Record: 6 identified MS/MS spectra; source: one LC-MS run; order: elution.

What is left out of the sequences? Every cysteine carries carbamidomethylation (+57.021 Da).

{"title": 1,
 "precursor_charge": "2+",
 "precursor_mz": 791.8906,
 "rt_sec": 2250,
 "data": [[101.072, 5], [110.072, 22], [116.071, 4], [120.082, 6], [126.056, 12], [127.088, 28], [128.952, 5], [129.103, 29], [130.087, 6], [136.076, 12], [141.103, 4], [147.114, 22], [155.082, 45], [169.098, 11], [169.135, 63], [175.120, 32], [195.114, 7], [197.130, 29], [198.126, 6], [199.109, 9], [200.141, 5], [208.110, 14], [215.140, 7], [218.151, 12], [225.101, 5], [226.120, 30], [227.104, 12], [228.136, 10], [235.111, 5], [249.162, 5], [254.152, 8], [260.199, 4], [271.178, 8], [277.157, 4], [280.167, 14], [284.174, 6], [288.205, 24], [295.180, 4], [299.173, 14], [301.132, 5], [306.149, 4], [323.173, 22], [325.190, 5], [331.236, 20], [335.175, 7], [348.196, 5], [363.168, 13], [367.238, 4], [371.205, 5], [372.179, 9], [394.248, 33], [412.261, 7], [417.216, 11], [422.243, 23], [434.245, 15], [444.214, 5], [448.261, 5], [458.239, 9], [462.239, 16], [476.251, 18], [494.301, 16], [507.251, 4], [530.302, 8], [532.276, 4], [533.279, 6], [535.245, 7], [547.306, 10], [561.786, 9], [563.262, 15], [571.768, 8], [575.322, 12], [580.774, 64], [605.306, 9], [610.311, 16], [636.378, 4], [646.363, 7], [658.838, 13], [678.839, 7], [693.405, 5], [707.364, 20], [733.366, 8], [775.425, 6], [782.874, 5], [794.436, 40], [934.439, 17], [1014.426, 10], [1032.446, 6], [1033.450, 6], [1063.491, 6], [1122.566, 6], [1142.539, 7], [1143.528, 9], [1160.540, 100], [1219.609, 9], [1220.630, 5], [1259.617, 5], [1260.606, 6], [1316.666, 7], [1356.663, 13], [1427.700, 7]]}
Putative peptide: GPAPVPESNGAFSSHK at M+1
How sure: very strong
Lower-ranked matches: n/a
Peak identities: [(110.07, "H immonium"), (120.08, "F immonium"), (127.09, "a2"), (129.10, "y1-H2O"), (130.09, "y1-NH3"), (147.11, "y1"), (155.08, "b2"), (198.13, "a3"), (208.11, "b3-H2O"), (226.12, "b3"), (284.17, "y2"), (295.18, "a4"), (306.15, "internal AFS"), (323.17, "b4"), (363.17, "internal GAFS"), (371.21, "y3"), (394.25, "a5"), (422.24, "b5"), (458.24, "y4"), (571.77, "y11-H2O++"), (580.77, "y11++"), (605.31, "y5"), (678.84, "y13++"), (733.37, "y7"), (782.87, "prec-NH3++"), (934.44, "y9"), (1063.49, "y10"), (1142.54, "y11-H2O"), (1160.54, "y11"), (1259.62, "y12"), (1356.66, "y13"), (1427.70, "y14")]

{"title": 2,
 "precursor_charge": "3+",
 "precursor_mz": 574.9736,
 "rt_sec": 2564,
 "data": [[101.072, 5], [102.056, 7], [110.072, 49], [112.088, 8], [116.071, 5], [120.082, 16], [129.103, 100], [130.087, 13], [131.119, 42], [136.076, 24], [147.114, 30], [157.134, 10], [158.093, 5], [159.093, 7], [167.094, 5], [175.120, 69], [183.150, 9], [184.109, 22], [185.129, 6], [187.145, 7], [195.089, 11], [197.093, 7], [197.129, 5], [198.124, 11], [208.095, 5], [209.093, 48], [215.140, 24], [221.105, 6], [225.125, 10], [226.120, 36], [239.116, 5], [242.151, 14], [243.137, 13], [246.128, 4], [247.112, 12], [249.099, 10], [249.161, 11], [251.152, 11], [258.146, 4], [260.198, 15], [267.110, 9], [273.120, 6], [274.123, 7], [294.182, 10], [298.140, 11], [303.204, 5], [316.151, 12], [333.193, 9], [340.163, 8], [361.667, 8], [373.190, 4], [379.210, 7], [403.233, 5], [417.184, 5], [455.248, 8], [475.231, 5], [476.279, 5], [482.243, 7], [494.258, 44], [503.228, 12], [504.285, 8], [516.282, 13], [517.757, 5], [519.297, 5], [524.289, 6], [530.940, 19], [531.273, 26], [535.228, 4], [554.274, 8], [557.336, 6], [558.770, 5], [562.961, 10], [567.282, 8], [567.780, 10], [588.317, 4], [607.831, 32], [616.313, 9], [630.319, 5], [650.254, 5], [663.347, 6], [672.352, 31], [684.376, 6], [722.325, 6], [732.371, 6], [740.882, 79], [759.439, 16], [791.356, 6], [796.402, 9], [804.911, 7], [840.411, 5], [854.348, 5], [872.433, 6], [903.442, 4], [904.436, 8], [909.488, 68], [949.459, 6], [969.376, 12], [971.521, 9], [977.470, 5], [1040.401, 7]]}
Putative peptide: LQHESRPDAIATLDR at M+1
How sure: very strong
Lower-ranked matches: n/a
Peak identities: [(101.07, "Q immonium"), (102.06, "E immonium"), (110.07, "H immonium"), (112.09, "R-NH3 immonium"), (158.09, "y1-NH3"), (175.12, "y1"), (225.13, "b2-NH3"), (242.15, "b2"), (273.12, "y2-NH3"), (379.21, "b3"), (403.23, "y3"), (482.24, "b8++"), (494.26, "y13+++"), (504.29, "y4"), (517.76, "b9++"), (607.83, "y11++"), (663.35, "y12-H2O++"), (672.35, "y12++"), (732.37, "y13-NH3++"), (740.88, "y13++"), (759.44, "y7"), (796.40, "y14-NH3++"), (804.91, "y14++"), (971.52, "y9")]

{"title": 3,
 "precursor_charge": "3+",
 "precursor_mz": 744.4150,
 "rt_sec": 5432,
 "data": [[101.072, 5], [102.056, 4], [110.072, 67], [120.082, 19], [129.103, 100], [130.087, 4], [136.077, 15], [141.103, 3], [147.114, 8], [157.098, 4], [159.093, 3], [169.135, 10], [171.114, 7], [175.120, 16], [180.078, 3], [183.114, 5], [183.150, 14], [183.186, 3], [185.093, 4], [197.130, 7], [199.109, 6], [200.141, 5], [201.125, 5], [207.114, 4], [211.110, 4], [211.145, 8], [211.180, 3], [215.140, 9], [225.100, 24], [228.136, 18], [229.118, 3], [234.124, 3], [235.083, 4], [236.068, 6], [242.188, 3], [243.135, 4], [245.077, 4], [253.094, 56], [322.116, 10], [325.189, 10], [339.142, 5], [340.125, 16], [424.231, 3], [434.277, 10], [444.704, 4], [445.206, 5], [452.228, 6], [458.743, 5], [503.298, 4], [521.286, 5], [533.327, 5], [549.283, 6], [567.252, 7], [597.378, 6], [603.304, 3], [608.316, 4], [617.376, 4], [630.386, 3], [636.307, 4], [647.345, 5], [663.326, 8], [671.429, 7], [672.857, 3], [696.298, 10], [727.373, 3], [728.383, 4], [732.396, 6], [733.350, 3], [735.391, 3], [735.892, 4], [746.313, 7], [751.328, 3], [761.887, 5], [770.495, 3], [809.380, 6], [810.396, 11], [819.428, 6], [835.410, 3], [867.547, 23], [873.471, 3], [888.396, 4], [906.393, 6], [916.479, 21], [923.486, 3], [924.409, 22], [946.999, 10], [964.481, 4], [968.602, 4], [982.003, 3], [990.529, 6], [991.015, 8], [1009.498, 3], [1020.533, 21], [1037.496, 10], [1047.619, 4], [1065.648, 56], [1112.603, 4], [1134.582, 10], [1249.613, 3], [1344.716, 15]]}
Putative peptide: HSNIDEIDIKPTPVQIAAIR at M+1
How sure: very strong
Lower-ranked matches: n/a
Peak identities: [(101.07, "Q immonium"), (102.06, "E immonium"), (110.07, "H immonium"), (175.12, "y1"), (225.10, "b2"), (322.12, "b3-NH3"), (325.19, "internal PVQ"), (339.14, "b3"), (424.23, "a4"), (434.28, "y8++"), (452.23, "b4"), (533.33, "y10++"), (567.25, "b5"), (597.38, "y11++"), (671.43, "y6"), (696.30, "b6"), (770.50, "y7"), (809.38, "b7"), (867.55, "y8"), (906.39, "b8-H2O"), (924.41, "b8"), (968.60, "y9"), (1009.50, "a9"), (1037.50, "b9"), (1065.65, "y10")]

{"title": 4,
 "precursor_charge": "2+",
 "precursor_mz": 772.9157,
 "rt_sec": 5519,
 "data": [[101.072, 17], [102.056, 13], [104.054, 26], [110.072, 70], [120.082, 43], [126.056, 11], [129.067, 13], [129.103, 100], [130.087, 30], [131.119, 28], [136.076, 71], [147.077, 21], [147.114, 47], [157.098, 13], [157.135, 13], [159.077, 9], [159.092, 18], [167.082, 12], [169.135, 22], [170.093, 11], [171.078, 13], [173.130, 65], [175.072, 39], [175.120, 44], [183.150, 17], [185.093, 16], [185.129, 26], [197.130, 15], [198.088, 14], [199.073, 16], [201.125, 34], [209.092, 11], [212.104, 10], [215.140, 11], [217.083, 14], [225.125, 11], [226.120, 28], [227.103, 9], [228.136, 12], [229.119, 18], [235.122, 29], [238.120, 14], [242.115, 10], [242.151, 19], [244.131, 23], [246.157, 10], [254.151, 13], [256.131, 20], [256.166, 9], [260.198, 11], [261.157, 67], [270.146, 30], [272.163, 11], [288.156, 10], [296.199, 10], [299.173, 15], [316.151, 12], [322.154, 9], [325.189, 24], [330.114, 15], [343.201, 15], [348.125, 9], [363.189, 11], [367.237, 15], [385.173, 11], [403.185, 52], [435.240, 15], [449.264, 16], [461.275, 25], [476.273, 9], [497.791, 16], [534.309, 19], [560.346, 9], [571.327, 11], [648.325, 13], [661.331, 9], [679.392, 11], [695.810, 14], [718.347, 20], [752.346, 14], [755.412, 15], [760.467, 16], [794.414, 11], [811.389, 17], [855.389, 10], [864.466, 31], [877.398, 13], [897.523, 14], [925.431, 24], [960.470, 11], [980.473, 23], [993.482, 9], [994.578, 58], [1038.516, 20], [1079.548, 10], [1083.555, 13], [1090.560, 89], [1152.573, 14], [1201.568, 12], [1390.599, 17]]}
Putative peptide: SSLDFPHSLVSINK at M+1
How sure: very strong
Lower-ranked matches: n/a
Peak identities: [(110.07, "H immonium"), (120.08, "F immonium"), (129.10, "y1-H2O"), (130.09, "y1-NH3"), (147.08, "a2"), (147.11, "y1"), (175.07, "b2"), (244.13, "y2-NH3"), (261.16, "y2"), (270.15, "b3-H2O"), (288.16, "b3"), (316.15, "internal SLD"), (322.15, "internal PHS"), (385.17, "b4-H2O"), (403.19, "b4"), (435.24, "internal PHSL"), (449.26, "y8++"), (461.28, "y4"), (497.79, "y9++"), (534.31, "internal PHSLV"), (560.35, "y5"), (571.33, "y10++"), (760.47, "y7"), (897.52, "y8"), (994.58, "y9"), (1083.56, "b10"), (1152.57, "b11-H2O")]

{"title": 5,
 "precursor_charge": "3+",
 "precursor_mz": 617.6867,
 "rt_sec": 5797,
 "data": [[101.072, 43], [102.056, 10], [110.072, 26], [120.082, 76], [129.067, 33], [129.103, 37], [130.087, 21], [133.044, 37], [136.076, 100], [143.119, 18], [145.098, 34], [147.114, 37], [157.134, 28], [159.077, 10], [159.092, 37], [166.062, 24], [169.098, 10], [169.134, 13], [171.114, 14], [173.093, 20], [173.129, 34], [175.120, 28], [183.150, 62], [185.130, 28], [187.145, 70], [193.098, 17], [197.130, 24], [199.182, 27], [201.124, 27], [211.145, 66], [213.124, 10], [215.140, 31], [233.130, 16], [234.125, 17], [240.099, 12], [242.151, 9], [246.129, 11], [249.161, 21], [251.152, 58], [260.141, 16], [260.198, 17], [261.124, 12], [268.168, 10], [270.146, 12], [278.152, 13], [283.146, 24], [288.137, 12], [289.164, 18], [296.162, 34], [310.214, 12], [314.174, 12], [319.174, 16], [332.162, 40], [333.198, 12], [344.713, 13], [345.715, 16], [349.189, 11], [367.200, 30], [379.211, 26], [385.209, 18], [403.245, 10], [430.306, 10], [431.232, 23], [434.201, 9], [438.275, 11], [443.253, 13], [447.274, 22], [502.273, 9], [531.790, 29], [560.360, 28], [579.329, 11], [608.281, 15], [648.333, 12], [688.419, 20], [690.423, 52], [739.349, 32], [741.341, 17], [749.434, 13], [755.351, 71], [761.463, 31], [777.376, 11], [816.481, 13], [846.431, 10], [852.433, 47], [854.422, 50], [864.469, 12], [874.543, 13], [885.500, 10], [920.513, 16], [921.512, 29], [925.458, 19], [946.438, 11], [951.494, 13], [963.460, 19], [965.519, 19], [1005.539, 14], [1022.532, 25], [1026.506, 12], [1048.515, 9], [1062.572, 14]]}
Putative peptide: IHPVIQQCLAPYAVLK at M+1
How sure: very strong
Lower-ranked matches: n/a
Peak identities: [(101.07, "Q immonium"), (110.07, "H immonium"), (129.10, "y1-H2O"), (130.09, "y1-NH3"), (133.04, "C(cam) immonium"), (136.08, "Y immonium"), (147.11, "y1"), (251.15, "b2"), (260.20, "y2"), (310.21, "internal PVI"), (332.16, "internal APY"), (344.71, "b6++"), (345.72, "y6++"), (430.31, "y4"), (431.23, "internal PYAV"), (438.28, "internal PVIQ"), (447.27, "b4"), (560.36, "b5"), (688.42, "b6"), (690.42, "y6"), (761.46, "y7"), (816.48, "b7"), (874.54, "y8")]

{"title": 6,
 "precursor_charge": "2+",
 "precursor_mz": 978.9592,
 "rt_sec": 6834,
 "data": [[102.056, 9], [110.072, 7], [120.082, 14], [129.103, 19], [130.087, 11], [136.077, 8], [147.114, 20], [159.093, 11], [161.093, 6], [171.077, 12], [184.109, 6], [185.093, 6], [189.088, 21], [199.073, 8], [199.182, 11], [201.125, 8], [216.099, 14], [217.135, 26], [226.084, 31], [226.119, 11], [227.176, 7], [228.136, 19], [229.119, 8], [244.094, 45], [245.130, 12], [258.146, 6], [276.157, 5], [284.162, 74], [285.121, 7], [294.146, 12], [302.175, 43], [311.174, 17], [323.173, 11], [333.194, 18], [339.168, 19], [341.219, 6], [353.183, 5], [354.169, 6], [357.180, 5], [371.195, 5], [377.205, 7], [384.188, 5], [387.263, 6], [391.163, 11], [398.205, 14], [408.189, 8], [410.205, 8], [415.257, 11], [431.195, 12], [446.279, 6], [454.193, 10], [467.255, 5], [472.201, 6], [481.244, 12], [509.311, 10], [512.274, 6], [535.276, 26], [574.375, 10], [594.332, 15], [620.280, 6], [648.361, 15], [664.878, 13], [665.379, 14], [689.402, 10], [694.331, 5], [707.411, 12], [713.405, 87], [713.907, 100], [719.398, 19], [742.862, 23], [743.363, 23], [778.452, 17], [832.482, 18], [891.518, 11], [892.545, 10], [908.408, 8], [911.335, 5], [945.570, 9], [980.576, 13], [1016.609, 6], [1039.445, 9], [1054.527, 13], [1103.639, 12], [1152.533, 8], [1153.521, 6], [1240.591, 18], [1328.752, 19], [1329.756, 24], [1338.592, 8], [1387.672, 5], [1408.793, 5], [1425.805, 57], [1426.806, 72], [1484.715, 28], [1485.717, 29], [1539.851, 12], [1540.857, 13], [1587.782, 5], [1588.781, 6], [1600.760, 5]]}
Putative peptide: ENLDPFGEYSDDKLWK at M+1
How sure: very strong
Lower-ranked matches: n/a
Peak identities: [(102.06, "a1"), (120.08, "F immonium"), (129.10, "y1-H2O"), (130.09, "y1-NH3"), (136.08, "Y immonium"), (147.11, "y1"), (159.09, "W immonium"), (216.10, "a2"), (226.08, "b2-H2O"), (244.09, "b2"), (333.19, "y2"), (339.17, "b3-H2O"), (357.18, "b3"), (431.20, "internal PFGE"), (446.28, "y3"), (454.19, "b4-H2O"), (574.38, "y4"), (689.40, "y5"), (694.33, "y11++"), (742.86, "y12++"), (743.36, "y12++ iso1"), (1054.53, "y8"), (1240.59, "y10"), (1387.67, "y11"), (1484.72, "y12"), (1485.72, "y12 iso1")]

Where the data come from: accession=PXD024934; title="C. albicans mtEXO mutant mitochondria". Taxonomy: Candida albicans. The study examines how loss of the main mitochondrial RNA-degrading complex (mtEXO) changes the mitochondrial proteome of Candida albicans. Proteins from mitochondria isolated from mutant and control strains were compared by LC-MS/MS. Proteolytic enzyme: trypsin. Spectra were recorded on LTQ Orbitrap Elite using HCD fragmentation.